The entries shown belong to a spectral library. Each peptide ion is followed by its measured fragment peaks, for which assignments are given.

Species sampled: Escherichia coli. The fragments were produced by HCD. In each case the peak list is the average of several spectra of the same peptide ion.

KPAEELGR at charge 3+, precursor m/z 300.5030
(100.051 6)
(102.055 26) (E immonium)
(112.087 3) (R-NH3 immonium)
(115.087 4)
(116.071 6)
(127.087 5)
(129.066 2)
(129.102 15)
(130.050 9)
(130.086 5)
(136.076 7)
(141.102 4) (PA-CO internal)
(143.118 6)
(147.113 9)
(155.081 2)
(158.092 13) (y1-NH3)
(169.097 8) (PA internal)
(172.108 5)
(173.092 9) (AE-CO internal)
(173.115 4) (y3^2)
(175.119 21) (y1)
(187.108 3)
(195.113 3)
(197.104 2)
(197.129 7)
(198.088 3)
(201.087 3) (AE internal)
(209.128 10) (b2-NH3)
(215.114 15) (y2-NH3)
(218.150 6)
(226.155 28) (b2)
(232.140 100) (y2)
(241.082 4)
(254.150 4)
(262.156 7)
(279.182 20) (b3-H2O)
(280.166 4) (b3-NH3)
(282.052 2)
(291.671 2)
(292.691 3)
(297.192 16) (b3)
(298.140 13) (PAE internal)
(302.676 2)
(308.161 3)
(328.198 2) (y3-NH3)
(331.234 11)
(337.187 5)
(345.224 35) (y3)
(355.204 3)
(363.202 3)
(381.216 2)
(390.214 3)
(408.225 15) (b4-H2O)
(426.235 14) (b4)
(427.183 8) (PAEE internal)
(430.303 4)
(456.257 13) (y4-H2O)
(474.268 8) (y4)
(527.283 3) (a5)
(537.267 8) (b5-H2O)
(555.278 15) (b5)
(562.296 2)
(567.289 4)
(584.377 2)
Posterior probability: 0.99

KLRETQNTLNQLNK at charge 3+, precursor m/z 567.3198
(129.103 63) (y1-H2O)
(130.087 13) (y1-NH3)
(147.114 22) (y1)
(197.130 8) (TL-H2O internal)
(215.141 16) (TL internal)
(226.120 9)
(254.163 6)
(261.158 18) (y2)
(294.184 16)
(301.144 8)
(370.212 8) (b6-NH3^2)
(374.242 7) (y3)
(387.222 100)
(427.230 7) (b7-NH3^2)
(477.270 6) (b8-H2O^2)
(477.759 10) (b8-NH3^2)
(480.260 20)
(486.270 14) (b8^2)
(560.971 8)
(561.314 9) (prec-H2O^3)
(561.649 24) (prec-NH3^3)
(599.324 6) (y5-NH3)
(599.830 16) (b10^2)
(616.346 24) (y5)
(627.328 9)
(645.341 8)
(658.401 7)
(663.865 12) (b11^2)
(729.425 22) (y6)
(756.428 8)
(773.433 16)
(786.433 8) (y13^2)
(830.476 8) (y7)
(907.469 28)
(925.479 33)
(944.515 8) (y8)
Posterior probability: 0.99

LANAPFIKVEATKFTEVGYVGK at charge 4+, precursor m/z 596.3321
(169.135 21)
(175.120 34)
(176.108 24)
(182.094 19)
(183.151 35)
(185.130 83) (b2)
(187.145 20)
(197.130 21)
(199.182 21)
(200.141 35)
(204.136 67) (y2)
(211.146 30)
(215.141 49)
(217.136 58)
(221.130 26)
(229.156 100)
(230.115 20)
(234.126 55)
(243.135 35)
(244.132 24)
(245.131 73)
(262.120 27)
(267.118 29)
(270.111 31)
(272.163 23)
(299.174 35) (b3)
(303.206 33) (y3)
(326.210 29)
(358.216 23) (PFI internal)
(376.213 23)
(482.258 39)
(523.291 41) (y5)
(525.252 27)
(530.297 24)
(540.338 46)
(573.317 20)
(618.365 30)
(622.360 37) (y6)
(624.331 37)
(671.711 73) (y18^3)
(675.361 22)
(707.381 24)
(751.409 66) (y7)
(764.411 25) (y14^2)
(770.889 26)
(783.454 21)
(787.374 30)
(802.436 20)
(816.491 37)
(821.412 20)
(822.428 23)
(823.435 28)
(828.460 32) (y15^2)
(852.452 62) (y8)
(885.000 25) (y16^2)
(893.468 23)
(898.519 24)
(929.581 30)
(965.505 22)
(982.615 45)
(995.534 21)
(999.522 70) (y9)
(1007.063 47) (y18^2)
(1008.507 34)
Posterior probability: 0.99